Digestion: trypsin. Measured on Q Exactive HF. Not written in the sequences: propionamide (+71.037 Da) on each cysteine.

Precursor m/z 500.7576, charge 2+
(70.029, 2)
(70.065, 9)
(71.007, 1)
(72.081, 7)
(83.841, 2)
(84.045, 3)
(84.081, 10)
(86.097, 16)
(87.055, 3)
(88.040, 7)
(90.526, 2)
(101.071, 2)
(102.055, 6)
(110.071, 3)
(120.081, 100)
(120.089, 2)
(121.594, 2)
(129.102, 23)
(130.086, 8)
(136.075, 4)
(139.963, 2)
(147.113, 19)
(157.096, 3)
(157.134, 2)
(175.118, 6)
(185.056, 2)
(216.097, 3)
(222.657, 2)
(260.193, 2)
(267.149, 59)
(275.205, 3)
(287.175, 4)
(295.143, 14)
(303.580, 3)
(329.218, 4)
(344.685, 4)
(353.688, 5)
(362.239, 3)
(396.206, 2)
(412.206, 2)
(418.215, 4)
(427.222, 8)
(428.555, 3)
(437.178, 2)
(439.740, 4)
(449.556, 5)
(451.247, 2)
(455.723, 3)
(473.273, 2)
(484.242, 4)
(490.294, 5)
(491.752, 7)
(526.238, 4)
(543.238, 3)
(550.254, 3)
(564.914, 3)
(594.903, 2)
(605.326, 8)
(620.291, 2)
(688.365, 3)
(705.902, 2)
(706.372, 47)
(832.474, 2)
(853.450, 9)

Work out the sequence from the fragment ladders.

In neutral form, the 2+ precursor at m/z 500.7576 has a mass of 999.501 Da.

From a start of water plus a proton (19.018), the y ions read from the C-terminal end:
y1 147.113: +128.095 = K
y2 275.205: +128.092 = K
y3 362.239: +87.034 = S
y4 490.294: +128.055 = Q
y5 605.326: +115.032 = D
y6 706.372: +101.046 = T
y7 853.450: +147.078 = F
Subtracting the last y ion from MH+: 147.06 = F

Sequence matched: FFTDQSKK (theoretical mass 999.503 Da).

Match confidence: 0.99
Matched peaks:
ion	m/z
immonium Q-NH3	84.045
immonium K-NH3	84.081
immonium D	88.040
immonium Q	101.071
immonium F	120.081
y1-H2O	129.102
y1-NH3	130.086
y1	147.113
int. QS	216.097
a2	267.149
y2	275.205
b2	295.143
y6-H2O++	344.685
y6++	353.688
y3	362.239
y7-H2O++	418.215
y7++	427.222
y4-NH3	473.273
y4	490.294
parent-H2O++	491.752
y5	605.326
y6-H2O	688.365
y6	706.372
y7	853.450